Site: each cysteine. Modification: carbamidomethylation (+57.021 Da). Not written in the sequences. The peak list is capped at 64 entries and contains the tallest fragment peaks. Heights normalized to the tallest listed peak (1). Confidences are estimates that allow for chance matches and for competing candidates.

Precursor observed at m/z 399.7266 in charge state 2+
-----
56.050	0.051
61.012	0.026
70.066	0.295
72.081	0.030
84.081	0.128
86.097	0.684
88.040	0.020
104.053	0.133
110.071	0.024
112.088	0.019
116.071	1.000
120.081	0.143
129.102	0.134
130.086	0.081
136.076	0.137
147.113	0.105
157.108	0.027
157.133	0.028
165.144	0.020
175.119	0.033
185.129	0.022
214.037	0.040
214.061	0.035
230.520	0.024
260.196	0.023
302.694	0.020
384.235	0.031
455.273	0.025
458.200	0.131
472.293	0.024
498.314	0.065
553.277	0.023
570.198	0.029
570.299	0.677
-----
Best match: RNLADLP
Confidence in the match: 0.90
Runners-up: none
Error: -1.1 ppm
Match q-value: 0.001
From protein: EF-hand domain-containing protein (DPMN_051188, A0A9D4CHF6)
Species: Dreissena polymorpha
Stretches of unproven order: R1-L3
Labelled peaks: 70.066: Imm-P | 86.097: Imm-L/I | 88.040: Imm-D | 112.088: Imm-R-NH3 | 116.071: y1 | 157.133: internal LA-CO | 185.129: internal LA | 384.235: b3 | 455.273: b4 | 553.277: b5-NH3 | 570.299: b5

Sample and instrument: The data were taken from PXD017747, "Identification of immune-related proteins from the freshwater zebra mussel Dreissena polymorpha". Organism of origin: Dreissena polymorpha. Peptides were generated by digestion with trypsin. The instrument used was Q Exactive HF.